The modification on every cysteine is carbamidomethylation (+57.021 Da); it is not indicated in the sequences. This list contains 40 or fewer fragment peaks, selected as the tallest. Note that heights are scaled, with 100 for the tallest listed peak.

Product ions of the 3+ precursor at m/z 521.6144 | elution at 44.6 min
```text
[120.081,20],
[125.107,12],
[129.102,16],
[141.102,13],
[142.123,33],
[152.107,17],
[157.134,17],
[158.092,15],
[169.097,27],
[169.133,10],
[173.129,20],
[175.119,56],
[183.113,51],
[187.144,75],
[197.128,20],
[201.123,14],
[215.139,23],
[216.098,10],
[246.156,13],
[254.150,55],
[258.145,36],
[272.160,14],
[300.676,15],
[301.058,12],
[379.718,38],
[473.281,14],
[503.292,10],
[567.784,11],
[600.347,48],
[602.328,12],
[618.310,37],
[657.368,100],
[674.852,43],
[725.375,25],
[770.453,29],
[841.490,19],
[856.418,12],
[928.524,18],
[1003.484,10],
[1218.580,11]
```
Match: LTITNFDREAQVR 99%
Modifications: none | Formula: C67H111N21O22 | Precursor error: +0.1 ppm | Explained intensity: 40% | Bonds covered: 8 of 12 | Order not shown by the fragments: N5-D7, A10-V12
Peak annotations: F immonium = 120.081, y1-NH3 = 158.092, y1 = 175.119, a2 = 187.144, b2-H2O = 197.128, b2 = 215.139, int(TN) = 216.098, y6++ = 379.718, y4 = 473.281, y9++ = 567.784, y5 = 602.328, y10++ = 618.310, y11++ = 674.852, y12++ = 725.375, y10-NH3 = 1218.580
Probably co-isolated: LSALGPGGLTR (2+), giving b2 = 201.123, b3 = 272.160, y5 = 503.292, y6 = 600.347, y7 = 657.368, y8 = 770.453, y9 = 841.490, y10 = 928.524

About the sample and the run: The sample was sourced from Hyphomicrobium sp. MC8b. Sample conditions: strain: MC8b; material: cells; medium: mineral minimal medium; time: exponential phase; genome: PRJEB40967. Protein digestion was performed with trypsin. The measurements were made on Q Exactive HF.